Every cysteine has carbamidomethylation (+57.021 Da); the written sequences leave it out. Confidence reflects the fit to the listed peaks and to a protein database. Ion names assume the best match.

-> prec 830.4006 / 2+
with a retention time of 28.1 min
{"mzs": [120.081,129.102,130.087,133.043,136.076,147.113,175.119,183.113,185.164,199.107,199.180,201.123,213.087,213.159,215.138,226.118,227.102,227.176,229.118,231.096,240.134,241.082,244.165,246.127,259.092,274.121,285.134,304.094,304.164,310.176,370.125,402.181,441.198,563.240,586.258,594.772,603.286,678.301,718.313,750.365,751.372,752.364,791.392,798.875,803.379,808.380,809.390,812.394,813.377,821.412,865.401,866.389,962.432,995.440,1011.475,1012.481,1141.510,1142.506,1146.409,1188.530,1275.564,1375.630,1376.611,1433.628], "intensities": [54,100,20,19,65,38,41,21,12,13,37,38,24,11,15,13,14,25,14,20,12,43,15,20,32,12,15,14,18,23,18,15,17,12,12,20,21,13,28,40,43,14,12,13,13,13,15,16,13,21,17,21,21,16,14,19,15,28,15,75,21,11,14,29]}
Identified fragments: y1 = 175.12; y5 = 603.29; y6 = 718.31; y8 = 962.43; y10 = 1188.53; y10++ = 594.77; y11 = 1275.56; y12 = 1376.61; y13 = 1433.63; b2 = 227.18; y5-NH3 = 586.26; y7-H2O = 813.38; a2 = 199.18
Leading candidate: ILGTSPEMIDNAENR
Confidence in the match: almost certain, 99%
Modified residues: none | Molecular formula: C68H114N20O26S | Precursor mass error: -4.1 ppm | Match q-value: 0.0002 | Stretches of unproven order: P6-E7, M8-I9, N11-N14

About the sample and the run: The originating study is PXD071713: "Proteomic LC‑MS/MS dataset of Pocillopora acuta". The origin of the sample is Pocillopora acuta. The sample: material: whole larvae (pool of 10); time: stage 4 settler. enzyme=trypsin. Instrument: Q Exactive HF, HCD.